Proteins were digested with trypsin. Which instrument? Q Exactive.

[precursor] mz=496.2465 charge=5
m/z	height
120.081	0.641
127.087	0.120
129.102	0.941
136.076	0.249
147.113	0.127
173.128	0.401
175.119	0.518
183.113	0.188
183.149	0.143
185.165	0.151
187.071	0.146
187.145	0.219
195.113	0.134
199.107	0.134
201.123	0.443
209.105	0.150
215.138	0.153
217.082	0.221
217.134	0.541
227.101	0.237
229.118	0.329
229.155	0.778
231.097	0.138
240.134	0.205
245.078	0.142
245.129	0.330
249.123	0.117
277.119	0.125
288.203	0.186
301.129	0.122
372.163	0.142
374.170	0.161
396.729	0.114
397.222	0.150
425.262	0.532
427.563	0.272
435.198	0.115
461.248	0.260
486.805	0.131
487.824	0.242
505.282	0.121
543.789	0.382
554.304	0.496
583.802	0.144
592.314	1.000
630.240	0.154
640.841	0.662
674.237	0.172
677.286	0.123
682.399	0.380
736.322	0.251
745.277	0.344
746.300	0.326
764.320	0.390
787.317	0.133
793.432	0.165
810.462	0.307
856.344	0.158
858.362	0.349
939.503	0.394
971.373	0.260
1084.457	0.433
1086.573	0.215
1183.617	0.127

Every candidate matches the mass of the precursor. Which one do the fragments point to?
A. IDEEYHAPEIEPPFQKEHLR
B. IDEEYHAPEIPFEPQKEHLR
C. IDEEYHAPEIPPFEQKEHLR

Answer: C, IDEEYHAPEIPPFEQKEHLR.

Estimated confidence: high, 99%
Assignments: 175.119 y1 | 288.203 y2 | 425.262 y3 | 554.304 y4 | 682.399 y5 | 810.462 y6 | 939.503 y7 | 1086.573 y8 | 543.789 y8++ | 1183.617 y9 | 592.314 y9++ | 640.841 y10++ | 427.563 y10+++ | 229.118 b2 | 858.362 b7 | 1084.457 b9 | 793.432 y6-NH3 | 396.729 y6-H2O++ | 397.222 y6-NH3++ | 461.248 y7-H2O++ | 583.802 y9-NH3++ | 201.123 a2 | 195.113 int PP | 199.107 int PE-CO | 209.105 int HA | 217.082 int DE-CO | 217.134 int PF-CO | 227.101 int PE | 245.078 int DE | 245.129 int PF | 249.123 int FE-CO | 277.119 int FE | 301.129 int YH | 372.163 int YHA | 374.170 int PFE | 435.198 int HAPE | 120.081 immonium F | 136.076 immonium Y